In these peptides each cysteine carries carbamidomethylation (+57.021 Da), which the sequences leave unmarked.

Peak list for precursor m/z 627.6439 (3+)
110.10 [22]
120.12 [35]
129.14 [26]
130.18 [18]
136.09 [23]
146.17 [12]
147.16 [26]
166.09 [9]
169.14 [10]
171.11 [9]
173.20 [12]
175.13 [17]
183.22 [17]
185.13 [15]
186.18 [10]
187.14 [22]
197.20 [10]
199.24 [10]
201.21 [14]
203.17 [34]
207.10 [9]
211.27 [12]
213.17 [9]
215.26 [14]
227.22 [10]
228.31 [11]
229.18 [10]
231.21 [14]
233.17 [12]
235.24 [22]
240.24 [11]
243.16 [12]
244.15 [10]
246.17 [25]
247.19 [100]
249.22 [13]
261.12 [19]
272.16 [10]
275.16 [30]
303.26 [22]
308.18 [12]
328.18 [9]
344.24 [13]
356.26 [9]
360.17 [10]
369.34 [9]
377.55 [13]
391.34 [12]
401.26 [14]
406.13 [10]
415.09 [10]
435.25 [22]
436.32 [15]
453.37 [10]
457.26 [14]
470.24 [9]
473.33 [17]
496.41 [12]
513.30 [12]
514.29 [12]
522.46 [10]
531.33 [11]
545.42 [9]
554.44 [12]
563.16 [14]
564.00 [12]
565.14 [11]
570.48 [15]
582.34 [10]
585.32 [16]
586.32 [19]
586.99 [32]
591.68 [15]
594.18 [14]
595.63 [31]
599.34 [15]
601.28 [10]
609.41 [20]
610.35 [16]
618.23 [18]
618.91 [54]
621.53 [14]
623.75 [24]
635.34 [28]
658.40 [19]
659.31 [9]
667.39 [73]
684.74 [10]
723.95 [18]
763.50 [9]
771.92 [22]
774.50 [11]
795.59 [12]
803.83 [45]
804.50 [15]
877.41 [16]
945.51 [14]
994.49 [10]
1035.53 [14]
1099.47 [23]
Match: [+26.0157]-TFCIPHGGGGPGM[+15.9949]GPIGVK
Confidence: 85%
Alternative assignments: something unlisted [15%]
Calculated mass: 1879.9073 Da
Explained intensity: 33%
Bond coverage: 11 of 18
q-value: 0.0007
Precursor neutral mass: 1879.910 Da
Matched peaks: 247.19 is a2+ | 667.39 is y15++ | 618.91 is y14++ | 803.83 is y17++ | 120.12 is Imm-F | 275.16 is b2+ | 129.14 is y1-H2O+ | 147.16 is y1+ | 246.17 is y2+ | 303.26 is y3+ | 110.10 is Imm-H | 435.25 is b3+ | 723.95 is y16++ | 877.41 is y18++ | 570.48 is y6+ | 554.44 is b11++ | 513.30 is y5+ | 774.50 is y8+ | 684.74 is b14++

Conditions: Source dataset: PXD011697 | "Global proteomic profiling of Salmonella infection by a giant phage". Material from Salmonella phage SPN3US was analysed. Recorded for this sample: material: cells; medium: M9CA medium with glucose. The digest was prepared with trypsin. Data acquired on Orbitrap Fusion Lumos. Expect fragment mass errors of up to 0.5 m/z.